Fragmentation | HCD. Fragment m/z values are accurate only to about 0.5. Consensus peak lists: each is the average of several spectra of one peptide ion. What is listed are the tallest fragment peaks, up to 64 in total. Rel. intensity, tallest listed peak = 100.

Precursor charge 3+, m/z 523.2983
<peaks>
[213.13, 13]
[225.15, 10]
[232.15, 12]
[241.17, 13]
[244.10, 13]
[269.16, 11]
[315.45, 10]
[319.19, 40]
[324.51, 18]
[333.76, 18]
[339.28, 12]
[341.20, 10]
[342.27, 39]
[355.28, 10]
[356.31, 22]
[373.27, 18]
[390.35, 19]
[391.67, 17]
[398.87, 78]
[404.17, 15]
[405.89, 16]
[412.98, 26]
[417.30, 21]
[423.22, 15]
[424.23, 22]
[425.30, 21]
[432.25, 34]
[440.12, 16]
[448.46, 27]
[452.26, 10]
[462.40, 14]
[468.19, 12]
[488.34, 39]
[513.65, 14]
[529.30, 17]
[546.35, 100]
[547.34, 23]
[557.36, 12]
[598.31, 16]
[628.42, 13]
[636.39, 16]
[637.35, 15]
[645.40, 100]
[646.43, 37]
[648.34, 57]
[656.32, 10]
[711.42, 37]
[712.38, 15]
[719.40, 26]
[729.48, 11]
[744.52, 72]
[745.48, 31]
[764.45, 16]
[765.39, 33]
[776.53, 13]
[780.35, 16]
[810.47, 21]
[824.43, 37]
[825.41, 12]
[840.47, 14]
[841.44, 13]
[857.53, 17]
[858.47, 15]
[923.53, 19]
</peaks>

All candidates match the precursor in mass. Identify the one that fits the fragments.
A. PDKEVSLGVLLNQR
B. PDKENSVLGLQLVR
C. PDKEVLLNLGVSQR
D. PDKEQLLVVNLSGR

Option D: PDKEQLLVVNLSGR. Compare the matched b and y ions: 4 for A, 4 for B, 4 for C and 16 for D.

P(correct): 99%
Matched peaks:
- 232.15: y2
- 319.19: y3
- 432.25: y4
- 546.35: y5
- 645.40: y6
- 744.52: y7
- 857.53: y8
- 213.13: b2
- 341.20: b3
- 598.31: b5
- 711.42: b6
- 356.31: b6++
- 824.43: b7
- 412.98: b7++
- 923.53: b8
- 462.40: b8++
- 529.30: y5-NH3
- 452.26: b4-H2O
- 547.34: y5 isotope
- 646.43: y6 isotope
- 712.38: b6 isotope
- 745.48: y7 isotope
- 825.41: b7 isotope